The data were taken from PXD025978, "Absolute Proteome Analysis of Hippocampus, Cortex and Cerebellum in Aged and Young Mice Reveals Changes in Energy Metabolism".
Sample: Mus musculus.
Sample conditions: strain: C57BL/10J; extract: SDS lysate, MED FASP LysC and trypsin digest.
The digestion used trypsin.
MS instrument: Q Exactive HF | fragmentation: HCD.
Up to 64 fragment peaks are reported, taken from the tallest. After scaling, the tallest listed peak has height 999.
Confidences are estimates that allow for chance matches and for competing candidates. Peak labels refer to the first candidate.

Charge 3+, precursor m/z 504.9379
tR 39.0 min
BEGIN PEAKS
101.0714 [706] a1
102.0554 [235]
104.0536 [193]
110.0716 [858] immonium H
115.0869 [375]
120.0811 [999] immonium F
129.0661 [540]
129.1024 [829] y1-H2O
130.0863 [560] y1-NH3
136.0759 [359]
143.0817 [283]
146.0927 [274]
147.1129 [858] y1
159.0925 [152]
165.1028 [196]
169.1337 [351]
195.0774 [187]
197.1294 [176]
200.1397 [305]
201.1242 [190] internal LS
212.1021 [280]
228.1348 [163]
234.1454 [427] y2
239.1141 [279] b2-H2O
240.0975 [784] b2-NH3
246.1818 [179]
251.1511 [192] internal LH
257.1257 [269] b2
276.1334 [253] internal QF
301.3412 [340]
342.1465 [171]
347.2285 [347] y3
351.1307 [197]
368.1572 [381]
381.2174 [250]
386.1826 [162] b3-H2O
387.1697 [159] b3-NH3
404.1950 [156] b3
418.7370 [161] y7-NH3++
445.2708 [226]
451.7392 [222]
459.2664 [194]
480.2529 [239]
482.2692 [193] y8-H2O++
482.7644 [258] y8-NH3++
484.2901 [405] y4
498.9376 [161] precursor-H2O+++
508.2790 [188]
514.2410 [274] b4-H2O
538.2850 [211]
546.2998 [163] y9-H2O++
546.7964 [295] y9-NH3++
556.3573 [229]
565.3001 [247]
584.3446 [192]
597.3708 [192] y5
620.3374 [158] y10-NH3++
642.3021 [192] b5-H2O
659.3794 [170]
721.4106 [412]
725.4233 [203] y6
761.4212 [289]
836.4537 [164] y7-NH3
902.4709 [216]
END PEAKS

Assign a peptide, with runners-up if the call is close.
QQFQQQQLHLSK
Match probability: 0.90
Competing matches: none in contention

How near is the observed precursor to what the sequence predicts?
The calculated value is m/z 504.9354, and the resulting error is +4.9 ppm.

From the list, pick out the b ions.
b2 and b3.

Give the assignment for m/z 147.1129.
The signal at m/z 147.1129 is annotated y1: the last residue (K), charge 1+.